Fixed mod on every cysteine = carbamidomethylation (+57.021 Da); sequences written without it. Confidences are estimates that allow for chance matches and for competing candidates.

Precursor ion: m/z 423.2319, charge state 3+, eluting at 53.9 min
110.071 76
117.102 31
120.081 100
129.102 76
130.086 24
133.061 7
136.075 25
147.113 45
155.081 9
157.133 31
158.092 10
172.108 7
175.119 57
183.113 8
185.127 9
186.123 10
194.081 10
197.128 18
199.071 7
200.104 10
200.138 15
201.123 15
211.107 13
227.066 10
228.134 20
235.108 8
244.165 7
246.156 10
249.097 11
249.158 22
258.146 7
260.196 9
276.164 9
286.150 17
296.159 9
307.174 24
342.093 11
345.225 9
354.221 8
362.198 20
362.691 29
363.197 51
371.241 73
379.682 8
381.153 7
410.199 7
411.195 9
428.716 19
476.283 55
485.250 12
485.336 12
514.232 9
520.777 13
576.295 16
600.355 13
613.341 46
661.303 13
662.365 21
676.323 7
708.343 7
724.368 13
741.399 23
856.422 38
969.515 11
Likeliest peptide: VQALDQHLSTR 0.90
Chemical formula: C53H90N18O18
Calculated monoisotopic mass: 1266.6680 Da
Explained intensity: 48%
Backbone bonds with an ion: 9 of 10
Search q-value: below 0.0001
Taxon: Mus musculus
Observed mass: 1266.674 Da
Residues whose order the peaks leave open: V1-Q2
Ion assignments:
| m/z | ion |
|---|---|
| 110.071 | imm(H) |
| 157.133 | internal AL-CO |
| 158.092 | y1-NH3 |
| 172.108 | internal QA-CO |
| 175.119 | y1 |
| 183.113 | internal LS-H2O |
| 185.127 | internal AL |
| 200.104 | internal QA |
| 200.138 | a2 |
| 201.123 | internal LS |
| 211.107 | b2-NH3 |
| 228.134 | b2 |
| 276.164 | y2 |
| 307.174 | y5^2 |
| 362.198 | y6-H2O^2 |
| 362.691 | y6-NH3^2 |
| 363.197 | y3 |
| 381.153 | internal DQH |
| 428.716 | y7^2 |
| 476.283 | y4 |
| 520.777 | y9^2 |
| 576.295 | y10-NH3^2 |
| 613.341 | y5 |
| 724.368 | y6-NH3 |
| 741.399 | y6 |
| 856.422 | y7 |
| 969.515 | y8 |

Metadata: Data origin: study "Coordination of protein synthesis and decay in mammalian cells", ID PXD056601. The sample was sourced from Mus musculus. The study asks how changes in global protein synthesis rates alter protein degradation and dilution rates in mammalian cells. It combines live-cell imaging and modelling with label-free proteomics of mouse fibroblasts (NIH/3T3) and mouse embryonic stem cells (CGR8) treated with cycloheximide or DMSO vehicle. Protein digestion was performed with trypsin. Spectra were acquired by HCD fragmentation; the instrument was Orbitrap Exploris 480.